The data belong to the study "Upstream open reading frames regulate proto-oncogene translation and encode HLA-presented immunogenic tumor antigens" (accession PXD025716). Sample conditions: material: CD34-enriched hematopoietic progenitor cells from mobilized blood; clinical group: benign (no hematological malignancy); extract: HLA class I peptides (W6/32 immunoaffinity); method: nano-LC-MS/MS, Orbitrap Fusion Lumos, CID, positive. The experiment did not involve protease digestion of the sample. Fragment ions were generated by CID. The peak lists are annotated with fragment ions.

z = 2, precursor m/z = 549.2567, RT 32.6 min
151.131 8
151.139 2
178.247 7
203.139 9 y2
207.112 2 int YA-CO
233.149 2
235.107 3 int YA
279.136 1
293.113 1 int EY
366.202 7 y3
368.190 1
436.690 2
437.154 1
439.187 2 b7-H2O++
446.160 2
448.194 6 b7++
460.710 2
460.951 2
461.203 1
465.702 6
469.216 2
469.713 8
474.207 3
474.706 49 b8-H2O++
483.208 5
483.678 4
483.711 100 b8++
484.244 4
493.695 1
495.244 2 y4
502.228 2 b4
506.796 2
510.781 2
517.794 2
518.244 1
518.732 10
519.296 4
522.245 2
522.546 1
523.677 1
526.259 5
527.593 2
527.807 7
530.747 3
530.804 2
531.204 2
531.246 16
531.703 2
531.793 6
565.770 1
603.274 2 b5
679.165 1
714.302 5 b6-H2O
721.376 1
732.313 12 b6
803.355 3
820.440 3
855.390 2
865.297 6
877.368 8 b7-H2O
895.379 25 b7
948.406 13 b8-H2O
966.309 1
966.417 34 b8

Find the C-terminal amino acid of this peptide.
Leucine or isoleucine (L/I)

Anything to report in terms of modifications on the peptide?
None to report.

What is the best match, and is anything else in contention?
- ERSETEYAL 0.99

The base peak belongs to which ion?
Peak m/z 483.711 -> b8++: the first 8 residues (ERSETEYA), charge 2+.

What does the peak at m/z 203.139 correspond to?
The peak at m/z 203.139 is the ion y2, which here means the last 2 residues (AL), charge 1+.

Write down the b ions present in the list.
b4, b5, b6, b7 and b8.